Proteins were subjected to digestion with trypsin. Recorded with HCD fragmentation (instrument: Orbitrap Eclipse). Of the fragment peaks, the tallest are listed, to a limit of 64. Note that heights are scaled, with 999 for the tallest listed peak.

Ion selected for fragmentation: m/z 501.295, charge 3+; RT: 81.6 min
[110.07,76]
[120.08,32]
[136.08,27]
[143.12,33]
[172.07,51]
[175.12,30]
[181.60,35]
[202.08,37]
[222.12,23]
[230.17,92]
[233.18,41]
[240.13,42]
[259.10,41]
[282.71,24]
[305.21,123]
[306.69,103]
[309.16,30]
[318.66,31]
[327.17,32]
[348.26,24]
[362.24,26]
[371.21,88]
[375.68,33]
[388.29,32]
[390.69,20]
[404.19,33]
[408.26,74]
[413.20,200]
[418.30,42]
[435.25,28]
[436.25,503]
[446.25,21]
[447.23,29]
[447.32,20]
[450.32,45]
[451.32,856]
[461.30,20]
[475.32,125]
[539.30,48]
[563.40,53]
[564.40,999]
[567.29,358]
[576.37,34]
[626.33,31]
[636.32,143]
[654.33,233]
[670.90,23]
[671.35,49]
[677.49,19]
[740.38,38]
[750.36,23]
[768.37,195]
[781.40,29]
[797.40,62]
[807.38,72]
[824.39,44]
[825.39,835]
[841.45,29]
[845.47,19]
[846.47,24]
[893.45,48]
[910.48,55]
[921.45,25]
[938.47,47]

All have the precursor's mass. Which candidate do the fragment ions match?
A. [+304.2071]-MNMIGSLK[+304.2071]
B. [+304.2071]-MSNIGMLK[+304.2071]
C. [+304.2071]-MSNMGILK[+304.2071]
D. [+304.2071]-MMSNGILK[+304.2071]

Option: D; peptide: [+304.2071]-MMSNGILK[+304.2071]. Series b and y, matched ions: 5 for A, 5 for B, 8 for C and 10 for D.

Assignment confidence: 99%
Peak labels:
564.40	y2
451.32	y1
825.39	b5
436.25	b1
567.29	b2
654.33	b3
768.37	b4
636.32	b3-H2O
305.21	cleaved tag
408.26	a1
807.38	b5-H2O
797.40	a5
910.48	a6
172.07	int(NG)
539.30	a2
938.47	b6
259.10	int(SNG)
740.38	a4
202.08	int(SN)
626.33	a3
921.45	b6-NH3
282.71	y2^2
750.36	b4-H2O
677.49	y3